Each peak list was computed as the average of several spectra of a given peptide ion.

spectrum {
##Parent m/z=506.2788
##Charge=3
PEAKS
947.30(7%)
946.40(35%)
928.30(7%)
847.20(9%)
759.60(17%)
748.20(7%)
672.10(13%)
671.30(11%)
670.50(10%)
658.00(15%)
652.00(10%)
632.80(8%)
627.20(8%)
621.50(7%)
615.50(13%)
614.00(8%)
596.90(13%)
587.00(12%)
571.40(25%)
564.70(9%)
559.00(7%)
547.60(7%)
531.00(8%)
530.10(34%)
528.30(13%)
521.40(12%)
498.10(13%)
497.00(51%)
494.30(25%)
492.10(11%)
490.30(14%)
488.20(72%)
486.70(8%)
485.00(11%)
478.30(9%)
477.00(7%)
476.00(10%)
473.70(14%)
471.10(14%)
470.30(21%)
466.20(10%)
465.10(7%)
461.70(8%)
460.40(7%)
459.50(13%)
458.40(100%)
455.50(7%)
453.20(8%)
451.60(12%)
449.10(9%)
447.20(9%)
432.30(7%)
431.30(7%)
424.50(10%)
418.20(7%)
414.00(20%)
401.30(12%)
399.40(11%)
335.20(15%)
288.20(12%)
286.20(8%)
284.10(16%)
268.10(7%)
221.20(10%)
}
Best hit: DSSVTEEVVLGLLR
How sure: 99%
PTMs: none
Calculated monoisotopic mass: 1515.8144 Da
Intensity explained: 39%
Protein: Serine/threonine-protein phosphatase 2A 56 kDa regulatory subunit delta 1 isoform (par1, Q10428)
Protein's organism: Schizosaccharomyces pombe
What each peak is:
286.20,y5^2
288.20,y2
401.30,y3
424.50,b8^2
458.40,y4
459.50,y4 M+1
473.70,b9^2
490.30,b5
521.40,b10-H2O^2
530.10,b10^2
559.00,b11^2
571.40,y5
615.50,b12^2
658.00,y12^2
670.50,y6
672.10,b13^2
748.20,b7
946.40,b9
947.30,b9 M+1

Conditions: Organism(s): Schizosaccharomyces pombe. The experiment used CID for fragmentation. MS2 resolution: low (0.5 m/z tolerance).